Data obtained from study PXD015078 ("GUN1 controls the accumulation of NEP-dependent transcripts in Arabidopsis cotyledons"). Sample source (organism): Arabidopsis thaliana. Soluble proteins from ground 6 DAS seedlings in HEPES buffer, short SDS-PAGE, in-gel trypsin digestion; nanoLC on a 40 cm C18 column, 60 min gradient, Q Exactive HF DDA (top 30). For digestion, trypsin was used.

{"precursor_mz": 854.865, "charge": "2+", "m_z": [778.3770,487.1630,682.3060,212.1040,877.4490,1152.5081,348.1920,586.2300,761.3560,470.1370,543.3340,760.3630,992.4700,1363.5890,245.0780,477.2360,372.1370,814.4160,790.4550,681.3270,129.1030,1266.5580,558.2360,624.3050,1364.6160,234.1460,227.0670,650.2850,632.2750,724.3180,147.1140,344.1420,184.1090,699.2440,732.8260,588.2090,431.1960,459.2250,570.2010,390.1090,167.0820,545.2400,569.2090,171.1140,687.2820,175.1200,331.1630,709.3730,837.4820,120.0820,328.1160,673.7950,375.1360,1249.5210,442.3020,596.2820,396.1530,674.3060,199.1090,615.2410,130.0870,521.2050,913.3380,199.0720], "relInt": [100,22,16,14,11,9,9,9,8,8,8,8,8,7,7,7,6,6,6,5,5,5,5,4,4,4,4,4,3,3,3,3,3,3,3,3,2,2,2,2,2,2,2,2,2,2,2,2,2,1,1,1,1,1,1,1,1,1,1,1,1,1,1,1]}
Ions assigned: {"147.1140": "y(1)", "234.1460": "y(2)", "348.1920": "y(3)", "477.2360": "y(4)", "624.3050": "y(5)", "681.3270": "y(6)", "778.3770": "y(7)", "877.4490": "y(8)", "992.4700": "y(9)", "1152.5081": "y(10)", "1266.5580": "y(11)", "1363.5890": "y(12)", "682.3060": "y(12)^2", "732.8260": "y(13)^2", "245.0780": "b(2)", "129.1030": "y(1)-H2O", "130.0870": "y(1)-NH3", "331.1630": "y(3)-NH3", "459.2250": "y(4)-H2O", "760.3630": "y(7)-H2O", "761.3560": "y(7)-NH3", "1249.5210": "y(11)-NH3", "673.7950": "y(12)-NH3^2", "724.3180": "y(13)-NH3^2", "227.0670": "b(2)-H2O", "328.1160": "b(3)-H2O", "699.2440": "b(6)-H2O", "913.3380": "b(8)-H2O", "171.1140": "int. TP-CO", "184.1090": "int. PN-CO", "199.1090": "int. TP", "212.1040": "int. PN", "372.1370": "int. PNC(cam)", "375.1360": "int. C(cam)DV", "390.1090": "int. NC(cam)D", "431.1960": "int. PGFE", "487.1630": "int. PNC(cam)D", "545.2400": "int. PGFEN", "586.2300": "int. PNC(cam)DV", "632.2750": "int. PGFENS", "120.0820": "imm F"}
Candidate sequences:
#1 EDTPNC(cam)DVPGFENSK | 99%
Modified residues: carbamidomethylation on C6 | Theoretical neutral mass: 1707.7046 Da